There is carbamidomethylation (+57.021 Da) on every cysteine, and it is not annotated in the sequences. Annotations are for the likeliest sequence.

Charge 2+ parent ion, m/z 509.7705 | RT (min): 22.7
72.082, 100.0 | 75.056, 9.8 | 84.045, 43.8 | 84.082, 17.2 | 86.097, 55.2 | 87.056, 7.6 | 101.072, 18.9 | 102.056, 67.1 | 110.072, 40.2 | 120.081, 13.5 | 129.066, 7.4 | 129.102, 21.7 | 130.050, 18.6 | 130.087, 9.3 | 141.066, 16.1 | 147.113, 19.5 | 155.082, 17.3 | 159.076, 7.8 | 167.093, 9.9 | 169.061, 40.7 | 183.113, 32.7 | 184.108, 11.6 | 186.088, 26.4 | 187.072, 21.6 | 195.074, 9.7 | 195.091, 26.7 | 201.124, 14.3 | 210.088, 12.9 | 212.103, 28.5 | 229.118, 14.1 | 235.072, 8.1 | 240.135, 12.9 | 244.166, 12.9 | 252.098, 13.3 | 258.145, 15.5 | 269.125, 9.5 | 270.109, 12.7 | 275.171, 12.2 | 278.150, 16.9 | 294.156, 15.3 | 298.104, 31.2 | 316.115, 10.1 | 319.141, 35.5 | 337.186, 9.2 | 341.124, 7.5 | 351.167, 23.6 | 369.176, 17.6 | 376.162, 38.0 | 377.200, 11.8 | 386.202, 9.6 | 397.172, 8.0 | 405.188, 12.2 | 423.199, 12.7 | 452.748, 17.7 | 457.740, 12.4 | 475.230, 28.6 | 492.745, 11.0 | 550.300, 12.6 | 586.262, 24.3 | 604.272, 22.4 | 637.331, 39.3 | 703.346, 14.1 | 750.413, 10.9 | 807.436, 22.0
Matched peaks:
84.045  Q-NH3 immonium
84.082  K-NH3 immonium
86.097  L/I immonium
87.056  a1
101.072  Q immonium
120.081  F immonium
129.102  y1-H2O
130.087  y1-NH3
147.113  y1
184.108  a2
195.074  b2-NH3
212.103  b2
252.098  b3-NH3
258.145  y2-NH3
269.125  b3
275.171  y2
386.202  y3-NH3
452.748  y8++
550.300  y4
637.331  y5
750.413  y6
807.436  y7
Rank 1: NPGISFQQK, probability 99%
Modifications: none
Calculated monoisotopic mass: 1017.5243 Da
Error: +2.1 ppm
Matched intensity: 32%
Backbone bonds with an ion: 7 of 8
Measured neutral mass: 1017.526 Da
Residues the ladder does not order: F6-Q7
Probable second peptide in the scan: EGEVEVGHY [z=2] - b2 187.072, b3 316.115, y2 319.141, y3 376.162, y4 475.230, y5 604.272, y6 703.346

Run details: Protein cleavage by trypsin. These are HCD spectra.